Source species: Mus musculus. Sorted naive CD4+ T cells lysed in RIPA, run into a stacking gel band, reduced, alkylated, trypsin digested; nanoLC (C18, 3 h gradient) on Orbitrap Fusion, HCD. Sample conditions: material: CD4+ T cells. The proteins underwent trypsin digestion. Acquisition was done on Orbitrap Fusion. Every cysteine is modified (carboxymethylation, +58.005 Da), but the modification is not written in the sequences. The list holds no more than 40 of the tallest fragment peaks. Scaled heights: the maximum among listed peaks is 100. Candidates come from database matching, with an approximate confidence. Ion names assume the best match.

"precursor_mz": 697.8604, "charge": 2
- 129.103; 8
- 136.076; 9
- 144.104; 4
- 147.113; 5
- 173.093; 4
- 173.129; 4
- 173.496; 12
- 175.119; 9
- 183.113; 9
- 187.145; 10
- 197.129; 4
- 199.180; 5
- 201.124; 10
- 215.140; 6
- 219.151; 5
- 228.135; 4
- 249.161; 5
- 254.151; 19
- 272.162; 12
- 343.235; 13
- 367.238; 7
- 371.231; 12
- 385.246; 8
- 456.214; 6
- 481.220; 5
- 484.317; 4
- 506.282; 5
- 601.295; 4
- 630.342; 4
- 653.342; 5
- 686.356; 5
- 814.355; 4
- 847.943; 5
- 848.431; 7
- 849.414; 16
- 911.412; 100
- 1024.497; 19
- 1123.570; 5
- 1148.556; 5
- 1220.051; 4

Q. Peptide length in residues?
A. 12 residues long.

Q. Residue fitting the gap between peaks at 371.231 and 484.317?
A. The gap equals 113.086 and corresponds to leucine or isoleucine (L/I), which has a residue mass of 113.084.

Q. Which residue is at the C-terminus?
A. The residue is arginine (R).

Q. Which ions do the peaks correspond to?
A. y1 +R at 175.119; y4 +PYA at 506.282; y5 +F at 653.342; y6 +C at 814.355; y7 +P at 911.412; y7++ at 456.214; y8 +I at 1024.497; y9 +V at 1123.570; b2 +VT at 201.124; b3 +A at 272.162; b4 +V at 371.231; b5 +I at 484.317; b2-H2O at 183.113; b3-H2O at 254.151; a2 at 173.129; a4 at 343.235; int. TA at 173.093; int. TAVI at 385.246; imm. Y at 136.076

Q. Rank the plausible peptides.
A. VTAVIPCFPYAR (99%)

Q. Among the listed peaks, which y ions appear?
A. y1, y4, y5, y6, y7, y8 and y9.